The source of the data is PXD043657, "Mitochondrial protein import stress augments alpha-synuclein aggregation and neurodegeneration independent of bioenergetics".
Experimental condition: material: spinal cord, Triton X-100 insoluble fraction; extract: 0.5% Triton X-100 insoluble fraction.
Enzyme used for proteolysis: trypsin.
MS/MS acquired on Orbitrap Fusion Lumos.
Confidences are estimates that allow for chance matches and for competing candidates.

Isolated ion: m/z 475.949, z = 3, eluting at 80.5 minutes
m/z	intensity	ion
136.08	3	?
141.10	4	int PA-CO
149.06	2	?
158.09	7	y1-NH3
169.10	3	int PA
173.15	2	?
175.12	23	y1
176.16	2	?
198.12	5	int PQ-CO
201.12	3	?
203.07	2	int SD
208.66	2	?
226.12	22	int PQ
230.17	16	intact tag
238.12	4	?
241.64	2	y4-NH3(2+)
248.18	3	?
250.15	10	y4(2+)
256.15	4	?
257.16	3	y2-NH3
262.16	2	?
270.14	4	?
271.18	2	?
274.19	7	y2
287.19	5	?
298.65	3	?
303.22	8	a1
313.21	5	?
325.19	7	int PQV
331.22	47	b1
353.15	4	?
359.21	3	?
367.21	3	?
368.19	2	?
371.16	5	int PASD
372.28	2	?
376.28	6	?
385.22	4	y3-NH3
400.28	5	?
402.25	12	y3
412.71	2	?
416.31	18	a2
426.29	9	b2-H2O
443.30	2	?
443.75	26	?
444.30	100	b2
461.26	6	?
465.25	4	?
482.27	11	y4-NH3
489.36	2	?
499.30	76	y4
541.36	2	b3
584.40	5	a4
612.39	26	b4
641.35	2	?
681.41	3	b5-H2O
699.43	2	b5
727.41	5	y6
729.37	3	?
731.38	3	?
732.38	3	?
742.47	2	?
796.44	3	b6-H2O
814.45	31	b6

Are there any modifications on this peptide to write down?
Yes. Modification(s): a TMT 6/10/11-plex tag on the N-terminus.

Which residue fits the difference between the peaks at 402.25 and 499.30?
The spacing of 97.05 matches proline (P), whose residue mass is 97.05.

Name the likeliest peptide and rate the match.
[TMT6plex]-TIPASDLPQVR [99%]

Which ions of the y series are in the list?
y1, y2, y3, y4 and y6.

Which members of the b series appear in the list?
b1, b2, b3, b4, b5 and b6.

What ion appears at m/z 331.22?
The ion b1 accounts for m/z 331.22: the first residue (T), charge 1+.